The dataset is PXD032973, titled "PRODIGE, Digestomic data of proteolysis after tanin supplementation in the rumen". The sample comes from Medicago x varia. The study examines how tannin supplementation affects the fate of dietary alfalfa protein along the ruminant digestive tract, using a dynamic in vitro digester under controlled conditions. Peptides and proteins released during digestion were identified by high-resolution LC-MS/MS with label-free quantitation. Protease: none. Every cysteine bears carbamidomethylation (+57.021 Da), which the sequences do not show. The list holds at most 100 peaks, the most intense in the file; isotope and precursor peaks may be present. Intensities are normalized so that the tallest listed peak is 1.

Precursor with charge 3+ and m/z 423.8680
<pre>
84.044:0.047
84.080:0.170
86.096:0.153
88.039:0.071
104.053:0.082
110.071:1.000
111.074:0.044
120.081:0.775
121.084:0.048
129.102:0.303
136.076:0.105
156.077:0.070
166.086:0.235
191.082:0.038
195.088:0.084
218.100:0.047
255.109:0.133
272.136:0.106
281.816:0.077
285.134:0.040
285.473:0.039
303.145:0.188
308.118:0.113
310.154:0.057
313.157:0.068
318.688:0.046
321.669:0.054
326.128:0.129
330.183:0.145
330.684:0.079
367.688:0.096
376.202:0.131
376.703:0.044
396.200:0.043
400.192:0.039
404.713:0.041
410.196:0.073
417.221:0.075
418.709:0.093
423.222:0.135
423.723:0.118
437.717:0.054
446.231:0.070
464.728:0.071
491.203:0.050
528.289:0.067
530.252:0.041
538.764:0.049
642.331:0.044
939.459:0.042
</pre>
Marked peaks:
| m/z | ion |
|---|---|
| 166.09 | y(1) |
| 303.15 | y(2) |
| 491.20 | y(4) |
| 272.14 | b(2) |
| 400.19 | b(3) |
| 528.29 | b(4) |
| 642.33 | b(5) |
| 321.67 | b(5)^2 |
| 418.71 | b(7)^2 |
| 285.13 | y(2)-H2O |
| 255.11 | b(2)-NH3 |
| 313.16 | b(5)-NH3^2 |
| 410.20 | b(7)-NH3^2 |
| 88.04 | a(1) |
| 195.09 | internal-HG |
| 326.13 | internal-HGM |
| 84.04 | Q-NH3 immonium |
| 84.08 | K-NH3 immonium |
| 104.05 | M immonium |
| 110.07 | H immonium |
| 120.08 | F immonium |
| 111.07 | H immonium 13C |
| 121.08 | F immonium 13C |
Top hit: DRQKNHGMHF (prob. 99%)
Modifications: none
Molecular formula: C53H80N20O15S
Calculated monoisotopic mass: 1268.5833 Da
Error: -0.9 ppm
Intensity explained: 61%
Observed mass: 1268.582 Da
Order not shown by the fragments: D1-R2